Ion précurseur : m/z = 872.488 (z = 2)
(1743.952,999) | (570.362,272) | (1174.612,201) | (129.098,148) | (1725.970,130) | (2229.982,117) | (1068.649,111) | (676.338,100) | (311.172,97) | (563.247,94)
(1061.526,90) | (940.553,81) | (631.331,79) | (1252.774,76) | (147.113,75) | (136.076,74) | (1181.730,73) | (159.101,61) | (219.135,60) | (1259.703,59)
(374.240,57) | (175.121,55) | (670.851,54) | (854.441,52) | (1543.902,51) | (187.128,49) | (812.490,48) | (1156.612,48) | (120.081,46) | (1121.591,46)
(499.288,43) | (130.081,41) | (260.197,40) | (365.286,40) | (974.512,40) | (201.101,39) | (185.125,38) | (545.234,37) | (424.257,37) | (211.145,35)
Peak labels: 147.113 (y(1)), 260.197 (y(2)), 374.240 (y(3)), 570.362 (y(5)), 812.490 (y(7)), 940.553 (y(8)), 1068.649 (y(9)), 1181.730 (y(10)), 1252.774 (y(11)), 1543.902 (y(13)), 563.247 (b(5)), 676.338 (b(6)), 1061.526 (b(9)), 1174.612 (b(10)), 545.234 (b(5)-H2O), 1156.612 (b(10)-H2O), 311.172 (internal-PVN), 424.257 (internal-IPVN), 499.288 (internal-LKQE), 136.076 (immonium Y)
Match: EAYQALKQEIPVNIK, 0.99
Modified residues: none; Formula: C79H130N20O24; Calculated mass: 1742.9567 Da; Termini: one end was not made by the enzyme; Residues the ladder does not order: E1-A2, Y3-Q4, P11-V12

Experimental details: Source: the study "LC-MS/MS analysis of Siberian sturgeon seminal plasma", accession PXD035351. The biological source of the sample is Acipenser baerii. Conditions of this sample: material: seminal plasma; treatment: LH-RH injection. Protease: trypsin. The mass spectrometer used for acquisition was Orbitrap Exploris 480.